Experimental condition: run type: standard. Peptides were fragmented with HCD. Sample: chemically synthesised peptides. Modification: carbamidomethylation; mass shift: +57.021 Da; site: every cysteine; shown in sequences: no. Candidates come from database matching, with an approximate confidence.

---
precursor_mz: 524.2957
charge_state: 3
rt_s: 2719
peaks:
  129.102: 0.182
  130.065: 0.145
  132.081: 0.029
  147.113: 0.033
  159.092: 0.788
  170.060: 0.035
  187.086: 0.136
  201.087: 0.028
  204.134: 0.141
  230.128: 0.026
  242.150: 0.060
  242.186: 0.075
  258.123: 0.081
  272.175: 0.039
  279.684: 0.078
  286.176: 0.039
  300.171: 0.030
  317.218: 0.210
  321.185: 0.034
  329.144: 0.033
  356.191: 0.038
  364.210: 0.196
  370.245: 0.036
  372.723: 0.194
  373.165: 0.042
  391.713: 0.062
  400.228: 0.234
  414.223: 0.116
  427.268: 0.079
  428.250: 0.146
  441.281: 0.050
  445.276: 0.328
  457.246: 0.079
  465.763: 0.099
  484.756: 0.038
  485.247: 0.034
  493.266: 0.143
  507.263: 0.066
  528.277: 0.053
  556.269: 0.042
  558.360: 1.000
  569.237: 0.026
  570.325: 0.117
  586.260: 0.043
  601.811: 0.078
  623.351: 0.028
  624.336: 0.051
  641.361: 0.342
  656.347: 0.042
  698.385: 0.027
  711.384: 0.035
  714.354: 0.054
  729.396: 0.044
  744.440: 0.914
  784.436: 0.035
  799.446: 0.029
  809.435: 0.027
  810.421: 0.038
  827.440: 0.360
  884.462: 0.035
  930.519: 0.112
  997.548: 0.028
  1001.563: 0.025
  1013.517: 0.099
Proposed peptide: LKQAEAWWLQLGK, 0.99
Error: -0.9 ppm
Share of listed intensity explained: 82%
Cleavages seen: 12 of 12
What each peak is:
ion	m/z
y1-H2O	129.102
y1	147.113
imm. W	159.092
internal-AE	201.087
y2	204.134
internal-AW-CO	230.128
internal-LQ	242.150
b2	242.186
internal-AW	258.123
internal-WL-CO	272.175
y5++	279.684
internal-WL	300.171
y3	317.218
b6++	321.185
internal-QAE	329.144
y6-NH3++	364.210
b3	370.245
y6++	372.723
internal-WW	373.165
b7++	414.223
y4-H2O	427.268
y4-NH3	428.250
b4	441.281
y4	445.276
y7-NH3++	457.246
y7++	465.763
b8++	507.263
y5	558.360
b5	570.325
b6-H2O	623.351
b6-NH3	624.336
b6	641.361
y11-H2O++	656.347
y12++	729.396
y6	744.440
a7	799.446
b7-H2O	809.435
b7-NH3	810.421
b7	827.440
y7	930.519
y8	1001.563
b8	1013.517